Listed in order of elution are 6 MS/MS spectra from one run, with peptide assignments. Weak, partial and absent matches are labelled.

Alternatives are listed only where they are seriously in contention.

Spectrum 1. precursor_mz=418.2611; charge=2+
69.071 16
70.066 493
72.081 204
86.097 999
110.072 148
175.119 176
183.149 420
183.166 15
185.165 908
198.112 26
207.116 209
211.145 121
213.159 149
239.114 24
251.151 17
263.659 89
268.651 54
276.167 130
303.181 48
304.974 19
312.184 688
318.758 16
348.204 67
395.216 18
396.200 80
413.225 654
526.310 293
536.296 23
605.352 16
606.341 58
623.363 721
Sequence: IVPLHTR
Estimated confidence: 85%
Share of listed intensity explained: 95%
Bonds covered: 5 of 6
Protein match: SHSP domain-containing protein (DPMN_013538, A0A9D4S2L9)
Position in protein: 5-11
Precursor neutral mass: 834.508 Da
Fragment annotation: 70.066 immonium P, 72.081 immonium V, 86.097 immonium L/I, 110.072 immonium H, 175.119 y1, 183.149 int(PL-CO), 185.165 a2, 211.145 int(PL), 213.159 b2, 239.114 int(HT), 251.151 int(LH), 263.659 y4^2, 276.167 y2, 303.181 y5-H2O^2, 312.184 y5^2, 348.204 int(PLH), 395.216 y3-H2O, 396.200 y3-NH3, 413.225 y3, 526.310 y4, 605.352 y5-H2O, 606.341 y5-NH3, 623.363 y5

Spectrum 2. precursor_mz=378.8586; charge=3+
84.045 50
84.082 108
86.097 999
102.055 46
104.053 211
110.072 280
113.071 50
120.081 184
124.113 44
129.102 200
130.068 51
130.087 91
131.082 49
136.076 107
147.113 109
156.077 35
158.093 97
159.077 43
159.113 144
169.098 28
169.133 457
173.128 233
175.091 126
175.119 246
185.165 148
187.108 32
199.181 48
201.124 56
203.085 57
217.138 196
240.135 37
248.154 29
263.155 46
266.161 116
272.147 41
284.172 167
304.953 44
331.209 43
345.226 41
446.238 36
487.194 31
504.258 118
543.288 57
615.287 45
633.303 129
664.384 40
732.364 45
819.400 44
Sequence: LMASVEGYHK
Estimated confidence: 95%
Share of listed intensity explained: 63%
Bonds covered: 6 of 9
Precursor neutral mass: 1133.554 Da
Fragment annotation: 84.045 immonium E-H2O, 84.082 immonium K-NH3, 86.097 immonium L/I, 102.055 immonium E, 104.053 immonium M, 110.072 immonium H, 129.102 y1-H2O, 130.087 y1-NH3, 131.082 int(AS-CO), 136.076 immonium Y, 147.113 y1, 159.077 int(AS), 159.113 int(SV-CO), 169.098 int(SV-H2O), 175.091 int(MA-CO), 187.108 int(SV), 203.085 int(MA), 217.138 a2, 266.161 y2-H2O, 284.172 y2, 487.194 int(EGYH), 504.258 y4, 615.287 y5-H2O, 633.303 y5, 732.364 y6, 819.400 y7

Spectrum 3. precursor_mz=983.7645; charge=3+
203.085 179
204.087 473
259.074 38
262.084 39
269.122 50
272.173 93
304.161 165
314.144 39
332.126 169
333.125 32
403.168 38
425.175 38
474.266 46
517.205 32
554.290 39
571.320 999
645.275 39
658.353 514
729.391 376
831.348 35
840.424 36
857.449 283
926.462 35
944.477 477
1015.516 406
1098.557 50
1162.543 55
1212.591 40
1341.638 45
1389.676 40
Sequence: no confident match
Precursor neutral mass: 2948.272 Da
Seems to contain ions of: AMEAGGQTTFC[+57.0215]LQM[+15.9949]ENM[+15.9949]ASQASPGIER, charge 3, m/z 983.10; its peaks: 203.085 b2, 304.161 y2, 332.126 b3, 403.168 b4, 474.266 y4, 517.205 b6, 571.320 y5, 658.353 y6, 729.391 y7, 857.449 y8, 944.477 y9, 1015.516 y10

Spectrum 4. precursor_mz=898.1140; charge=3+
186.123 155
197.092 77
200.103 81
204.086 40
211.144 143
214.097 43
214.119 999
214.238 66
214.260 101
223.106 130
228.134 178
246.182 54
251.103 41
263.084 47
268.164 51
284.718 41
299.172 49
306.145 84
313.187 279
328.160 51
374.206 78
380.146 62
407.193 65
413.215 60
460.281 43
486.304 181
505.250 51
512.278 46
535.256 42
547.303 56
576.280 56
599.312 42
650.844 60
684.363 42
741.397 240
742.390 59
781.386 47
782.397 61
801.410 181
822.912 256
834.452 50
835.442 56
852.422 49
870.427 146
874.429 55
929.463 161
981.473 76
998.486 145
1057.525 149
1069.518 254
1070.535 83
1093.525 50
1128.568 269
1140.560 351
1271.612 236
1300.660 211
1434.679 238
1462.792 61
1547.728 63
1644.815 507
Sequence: none found
Precursor neutral mass: 2691.320 Da

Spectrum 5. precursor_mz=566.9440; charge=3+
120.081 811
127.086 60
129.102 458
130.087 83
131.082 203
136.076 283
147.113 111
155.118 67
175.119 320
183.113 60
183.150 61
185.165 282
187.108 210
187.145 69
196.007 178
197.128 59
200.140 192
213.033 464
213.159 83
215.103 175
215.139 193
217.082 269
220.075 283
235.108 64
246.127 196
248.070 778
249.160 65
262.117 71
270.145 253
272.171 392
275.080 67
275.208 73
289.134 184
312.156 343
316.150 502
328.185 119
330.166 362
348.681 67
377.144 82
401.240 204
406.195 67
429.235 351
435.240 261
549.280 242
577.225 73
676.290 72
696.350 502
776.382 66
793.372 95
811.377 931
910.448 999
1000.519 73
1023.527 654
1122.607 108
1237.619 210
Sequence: unidentified
Precursor neutral mass: 1697.810 Da

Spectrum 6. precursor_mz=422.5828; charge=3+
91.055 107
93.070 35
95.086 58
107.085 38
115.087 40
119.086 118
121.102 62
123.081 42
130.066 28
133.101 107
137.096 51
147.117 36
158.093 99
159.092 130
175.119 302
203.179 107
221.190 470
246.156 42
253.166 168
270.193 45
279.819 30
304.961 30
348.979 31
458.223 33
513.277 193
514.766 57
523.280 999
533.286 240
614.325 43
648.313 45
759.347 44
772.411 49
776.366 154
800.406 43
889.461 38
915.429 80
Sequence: no peptide assigned
Precursor neutral mass: 1264.727 Da

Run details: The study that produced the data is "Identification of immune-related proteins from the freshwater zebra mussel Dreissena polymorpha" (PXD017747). The sample comes from Dreissena polymorpha. Cleaved with trypsin. The instrument was Q Exactive HF.